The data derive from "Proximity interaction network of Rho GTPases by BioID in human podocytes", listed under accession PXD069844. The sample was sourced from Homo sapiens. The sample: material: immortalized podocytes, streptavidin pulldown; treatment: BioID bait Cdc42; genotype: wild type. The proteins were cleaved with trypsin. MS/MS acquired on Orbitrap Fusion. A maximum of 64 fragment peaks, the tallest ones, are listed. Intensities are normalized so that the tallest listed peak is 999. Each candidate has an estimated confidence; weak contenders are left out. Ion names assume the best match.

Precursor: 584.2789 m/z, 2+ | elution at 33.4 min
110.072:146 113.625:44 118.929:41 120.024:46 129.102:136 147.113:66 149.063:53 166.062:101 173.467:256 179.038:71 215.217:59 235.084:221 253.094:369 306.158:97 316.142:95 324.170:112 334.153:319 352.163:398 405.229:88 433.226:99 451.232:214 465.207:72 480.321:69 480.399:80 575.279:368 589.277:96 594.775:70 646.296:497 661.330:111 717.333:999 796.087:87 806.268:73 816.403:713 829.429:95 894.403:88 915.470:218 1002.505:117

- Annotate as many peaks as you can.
  589.277 → y7
646.296 → y8 +G
717.333 → y9 +A
816.403 → y10 +V
915.470 → y11 +V
1002.505 → y12 +S
166.062 → b1 +[Formyl]-H
253.094 → b2 +S
352.163 → b3 +V
451.232 → b4 +V
235.084 → b2-H2O
334.153 → b3-H2O
433.226 → b4-H2O
324.170 → a3
575.279 → p-H2O^2+
110.072 → imm(H)

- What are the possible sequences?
    [Formyl]-HSVVAGGGGGEGR	0.90

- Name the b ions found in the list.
  b1, b2, b3 and b4.